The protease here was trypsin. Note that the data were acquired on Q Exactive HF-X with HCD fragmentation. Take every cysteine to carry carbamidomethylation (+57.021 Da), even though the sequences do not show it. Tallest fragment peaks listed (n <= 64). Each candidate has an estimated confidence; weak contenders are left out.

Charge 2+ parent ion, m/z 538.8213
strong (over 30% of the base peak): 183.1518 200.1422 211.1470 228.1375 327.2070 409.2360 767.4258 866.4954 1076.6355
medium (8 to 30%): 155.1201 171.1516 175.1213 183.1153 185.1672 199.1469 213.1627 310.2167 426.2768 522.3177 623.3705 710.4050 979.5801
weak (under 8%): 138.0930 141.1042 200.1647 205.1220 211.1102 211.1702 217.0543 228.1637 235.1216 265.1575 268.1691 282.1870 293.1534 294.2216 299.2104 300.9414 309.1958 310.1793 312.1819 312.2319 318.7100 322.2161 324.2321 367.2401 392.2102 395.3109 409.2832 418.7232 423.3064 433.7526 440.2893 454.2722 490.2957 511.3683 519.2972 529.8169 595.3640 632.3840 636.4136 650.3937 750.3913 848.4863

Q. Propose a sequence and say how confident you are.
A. PIVGSTIPHR
Match probability: 0.99

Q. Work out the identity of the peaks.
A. 175.1213 y1 | 312.1819 y2 | 409.2360 y3 | 522.3177 y4 | 623.3705 y5 | 710.4050 y6 | 767.4258 y7 | 866.4954 y8 | 433.7526 y8²⁺ | 979.5801 y9 | 490.2957 y9²⁺ | 211.1470 b2 | 310.2167 b3 | 367.2401 b4 | 454.2722 b5 | 392.2102 y3-NH3 | 848.4863 y8-H2O | 650.3937 b7-H2O | 183.1518 a2 | 426.2768 a5 | 529.8169 p-H2O²⁺ | 1076.6355 p | 185.1672 int IV-CO | 213.1627 int IV | 235.1216 int PH